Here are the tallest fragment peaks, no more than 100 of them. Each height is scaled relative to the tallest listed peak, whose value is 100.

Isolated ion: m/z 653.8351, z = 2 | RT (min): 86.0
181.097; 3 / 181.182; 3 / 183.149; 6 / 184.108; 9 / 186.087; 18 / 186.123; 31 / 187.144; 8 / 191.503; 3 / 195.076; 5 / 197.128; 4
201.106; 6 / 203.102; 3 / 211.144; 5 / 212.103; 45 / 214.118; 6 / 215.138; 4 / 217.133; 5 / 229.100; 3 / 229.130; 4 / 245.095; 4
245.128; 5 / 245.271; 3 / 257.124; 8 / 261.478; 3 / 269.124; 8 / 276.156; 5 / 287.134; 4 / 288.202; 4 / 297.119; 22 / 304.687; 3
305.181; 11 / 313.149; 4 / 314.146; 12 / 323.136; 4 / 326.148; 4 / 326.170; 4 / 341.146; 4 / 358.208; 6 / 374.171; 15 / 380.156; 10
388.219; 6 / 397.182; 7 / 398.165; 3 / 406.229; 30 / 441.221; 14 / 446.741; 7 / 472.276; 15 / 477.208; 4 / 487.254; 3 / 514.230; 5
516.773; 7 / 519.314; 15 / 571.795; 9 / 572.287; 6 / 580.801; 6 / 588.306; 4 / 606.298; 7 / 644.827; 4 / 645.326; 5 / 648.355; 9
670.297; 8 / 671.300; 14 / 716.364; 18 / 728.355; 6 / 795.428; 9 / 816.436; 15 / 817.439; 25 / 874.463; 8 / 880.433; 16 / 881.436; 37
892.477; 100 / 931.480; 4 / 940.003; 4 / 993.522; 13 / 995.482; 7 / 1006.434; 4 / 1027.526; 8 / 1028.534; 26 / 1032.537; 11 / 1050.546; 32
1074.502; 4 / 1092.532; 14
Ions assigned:
229.130  a3+
257.124  b3+
269.124  internal QGT-H2O
287.134  internal QGT
297.119  b4-NH3+
305.181  y3+
314.146  b4+
374.171  internal PFE
388.219  y4-H2O+
397.182  b5-H2O+
398.165  b5-NH3+
406.229  y4+
446.741  y8++
487.254  internal PFEI
516.773  y10-H2O++
519.314  y5+
580.801  y11-H2O++
588.306  internal PFEIT
644.827  p-H2O++
645.326  p-NH3++
648.355  y6+
795.428  y7+
874.463  y8-H2O+
892.477  y8+
993.522  y9+
1032.537  y10-H2O+
1050.546  y10+
Rank 1: AGQGTPFEITGTK
Probability correct: 0.99
PTMs: none | Error: -0.6 ppm | Share of listed intensity explained: 42% | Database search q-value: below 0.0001 | Protein: Protein BatD (CT0061, Q8KGA7) | Species: Chlorobaculum tepidum | Observed mass: 1305.656 Da

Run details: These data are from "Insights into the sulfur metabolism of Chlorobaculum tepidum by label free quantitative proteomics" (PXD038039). Sample from Chlorobaculum tepidum TLS. Sample details: material: whole cell lysate; time: 20 hours post incubation. The enzyme used for digestion was trypsin. The experiment used HCD for fragmentation.